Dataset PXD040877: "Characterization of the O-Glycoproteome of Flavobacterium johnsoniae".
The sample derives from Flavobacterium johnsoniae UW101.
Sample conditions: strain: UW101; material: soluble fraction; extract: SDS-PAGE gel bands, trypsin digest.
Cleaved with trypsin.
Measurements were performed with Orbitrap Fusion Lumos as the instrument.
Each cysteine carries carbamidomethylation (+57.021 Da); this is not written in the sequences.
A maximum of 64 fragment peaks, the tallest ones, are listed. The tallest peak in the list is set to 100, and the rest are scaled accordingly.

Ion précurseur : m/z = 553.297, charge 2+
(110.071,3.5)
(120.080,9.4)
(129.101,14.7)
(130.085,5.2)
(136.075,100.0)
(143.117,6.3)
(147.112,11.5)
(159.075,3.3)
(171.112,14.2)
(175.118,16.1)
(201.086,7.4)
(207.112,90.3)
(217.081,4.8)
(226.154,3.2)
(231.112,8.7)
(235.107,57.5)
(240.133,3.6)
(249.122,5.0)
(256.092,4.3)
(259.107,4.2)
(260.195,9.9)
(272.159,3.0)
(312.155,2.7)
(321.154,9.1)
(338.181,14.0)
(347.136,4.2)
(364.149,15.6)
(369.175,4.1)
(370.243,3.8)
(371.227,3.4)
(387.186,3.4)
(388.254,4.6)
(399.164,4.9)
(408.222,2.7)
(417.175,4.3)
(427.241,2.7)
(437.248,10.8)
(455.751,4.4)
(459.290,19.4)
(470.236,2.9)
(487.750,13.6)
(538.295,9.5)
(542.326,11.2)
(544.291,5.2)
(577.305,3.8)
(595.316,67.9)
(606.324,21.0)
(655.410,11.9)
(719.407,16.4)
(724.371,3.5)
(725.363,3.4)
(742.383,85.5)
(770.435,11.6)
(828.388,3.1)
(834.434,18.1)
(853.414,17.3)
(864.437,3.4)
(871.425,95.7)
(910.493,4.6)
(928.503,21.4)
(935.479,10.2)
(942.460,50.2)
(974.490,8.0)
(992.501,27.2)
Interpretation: LGTDLM[Oxidation]AQLK 99%
PTMs: oxidation on M6
Chemical formula: C47H84N12O16S
Intensity explained: 33%
Protein match: PfkB domain protein (Fjoh_4043, A5FCM4)
Position in protein: 56-65
Species: Flavobacterium johnsoniae
Observed mass: 1104.579 Da
What each peak is:
147.11: y(1)+
260.20: y(2)+
388.25: y(3)+
459.29: y(4)+
606.32: y(5)+
719.41: y(6)+
834.43: y(7)+
935.48: y(8)+
992.50: y(9)+
171.11: b(2)+
272.16: b(3)+
387.19: b(4)+
129.10: y(1)-H2O+
130.09: y(1)-NH3+
370.24: y(3)-H2O+
371.23: y(3)-NH3+
542.33: y(5)-CH4SO+
655.41: y(6)-CH4SO+
770.44: y(7)-CH4SO+
928.50: y(9)-CH4SO+
974.49: y(9)-H2O+
487.75: y(9)-H2O++
369.18: b(4)-H2O+
828.39: b(8)-H2O+
942.46: b(9)-NH3+
143.12: a(2)+
544.29: precursor-H2O++
347.14: internal M[Oxidation]AQ
Likely co-fragmented peptide: YAEFGTVYR/2 at m/z 553.27, with y(1)+ 175.12, b(2)+ 235.11, y(2)+ 338.18, b(3)+ 364.15, y(3)+ 437.25, y(4)+ 538.30, y(5)+ 595.32, y(6)+ 742.38, y(7)+ 871.43